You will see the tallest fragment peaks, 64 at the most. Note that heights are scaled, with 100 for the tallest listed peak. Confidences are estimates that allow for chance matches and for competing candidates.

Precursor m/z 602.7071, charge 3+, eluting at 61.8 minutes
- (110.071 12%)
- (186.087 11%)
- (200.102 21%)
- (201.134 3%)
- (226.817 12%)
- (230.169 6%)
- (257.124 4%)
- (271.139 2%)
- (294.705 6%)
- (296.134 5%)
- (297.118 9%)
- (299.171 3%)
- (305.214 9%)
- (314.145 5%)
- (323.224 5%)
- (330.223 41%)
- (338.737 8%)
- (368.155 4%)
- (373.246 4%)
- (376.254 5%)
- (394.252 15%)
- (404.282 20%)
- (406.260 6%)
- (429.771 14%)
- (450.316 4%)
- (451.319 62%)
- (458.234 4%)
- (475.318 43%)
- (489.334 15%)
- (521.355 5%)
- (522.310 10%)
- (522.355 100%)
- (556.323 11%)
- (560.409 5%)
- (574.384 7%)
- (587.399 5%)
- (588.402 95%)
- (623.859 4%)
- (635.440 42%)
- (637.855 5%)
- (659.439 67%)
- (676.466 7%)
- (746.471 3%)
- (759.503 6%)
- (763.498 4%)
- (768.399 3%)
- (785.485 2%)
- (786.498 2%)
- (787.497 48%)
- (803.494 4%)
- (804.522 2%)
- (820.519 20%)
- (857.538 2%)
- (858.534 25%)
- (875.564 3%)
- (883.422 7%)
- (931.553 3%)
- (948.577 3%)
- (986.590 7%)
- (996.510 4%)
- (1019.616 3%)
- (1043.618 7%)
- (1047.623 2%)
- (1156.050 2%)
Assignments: 451.319: y1, 522.355: y2, 635.440: y3, 763.498: y4, 820.519: y5, 948.577: y6, 1019.616: y7, 404.282: b1, 475.318: b2, 588.402: b3, 659.439: b4, 787.497: b5, 858.534: b6, 986.590: b7, 1043.618: b8, 746.471: y4-NH3, 803.494: y5-NH3, 931.553: y6-NH3, 560.409: a3, 759.503: a5, 186.087: int. QG, 200.102: int. AQ, 257.124: int. AQG, 271.139: int. AQA, 299.171: int. GQL, 314.145: int. QGQ, 305.214: whole tag
Best candidate: [TMTpro]-VALAQAQGQLAK[TMTpro]
P(correct): 99%
Close rivals: none
Modified residues: a TMTpro tag on the N-terminus and a TMTpro tag on K12
Formula: C68[13C]14H142N18[15N]4O22
Mass error: -1.4 ppm
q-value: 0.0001
Measured neutral mass: 1805.099 Da

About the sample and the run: The digest was prepared with trypsin. Measurements were performed with Orbitrap Fusion Lumos as the instrument.